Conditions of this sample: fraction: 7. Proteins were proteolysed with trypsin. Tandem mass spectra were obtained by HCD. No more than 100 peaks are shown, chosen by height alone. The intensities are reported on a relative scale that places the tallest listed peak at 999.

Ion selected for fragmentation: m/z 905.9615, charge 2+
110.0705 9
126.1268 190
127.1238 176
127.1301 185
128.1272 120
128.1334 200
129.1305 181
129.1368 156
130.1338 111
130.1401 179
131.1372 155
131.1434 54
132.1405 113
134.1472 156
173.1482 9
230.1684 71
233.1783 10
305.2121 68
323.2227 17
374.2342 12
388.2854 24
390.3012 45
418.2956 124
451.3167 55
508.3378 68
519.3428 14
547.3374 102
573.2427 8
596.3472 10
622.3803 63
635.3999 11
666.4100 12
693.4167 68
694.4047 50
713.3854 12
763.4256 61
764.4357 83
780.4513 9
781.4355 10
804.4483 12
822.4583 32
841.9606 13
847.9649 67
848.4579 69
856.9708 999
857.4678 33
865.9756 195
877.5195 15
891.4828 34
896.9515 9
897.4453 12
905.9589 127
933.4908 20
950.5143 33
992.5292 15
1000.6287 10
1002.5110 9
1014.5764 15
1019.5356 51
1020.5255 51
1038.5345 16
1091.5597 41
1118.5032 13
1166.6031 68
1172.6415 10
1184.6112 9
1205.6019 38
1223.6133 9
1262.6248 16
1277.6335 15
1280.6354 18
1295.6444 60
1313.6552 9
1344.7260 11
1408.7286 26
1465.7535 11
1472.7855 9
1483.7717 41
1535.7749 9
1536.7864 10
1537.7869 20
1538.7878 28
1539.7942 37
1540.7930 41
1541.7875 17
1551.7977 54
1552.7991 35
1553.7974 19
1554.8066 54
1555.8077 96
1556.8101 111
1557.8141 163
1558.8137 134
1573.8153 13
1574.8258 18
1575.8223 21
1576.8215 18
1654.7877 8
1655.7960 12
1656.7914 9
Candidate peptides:
1. [TMTpro]-LEFS[Phospho]QEANGK[TMTpro] [0.99]
Elemental formula: C64[13C]14H126N15[15N]4O27P
Calculated mass: 1809.9159 Da
Error: -4.1 ppm
Matched intensity: 71%
Cleavages seen: 9 of 9
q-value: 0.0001
Measured neutral mass: 1809.908 Da
Order taken from the database: none
Assignments:
  126.13 reporter ion
  127.12 reporter ion
  127.13 reporter ion
  128.13 reporter ion
  128.13 reporter ion
  129.13 reporter ion
  129.14 reporter ion
  130.13 reporter ion
  130.14 reporter ion
  131.14 reporter ion
  131.14 reporter ion
  132.14 reporter ion
  134.15 reporter ion
  305.21 intact tag
  390.30 a1
  418.30 b1
  451.32 y1
  508.34 y2
  519.34 a2
  547.34 b2
  622.38 y3
  666.41 a3
  693.42 y4
  694.40 b3
  763.43 b4-98
  804.45 y5-18
  822.46 y5
  856.97 precursor-98^2
  857.47 precursor-98^2 M+1
  891.48 b5-98
  896.95 precursor-18^2
  897.45 precursor-17^2
  905.96 precursor^2
  933.49 y6-17
  950.51 y6
  1019.54 y7-98
  1020.53 b6-98
  1091.56 b7-98
  1118.50 b6
  1166.60 y8-98
  1205.60 b8-98
  1262.62 b9-98
  1295.64 y9-98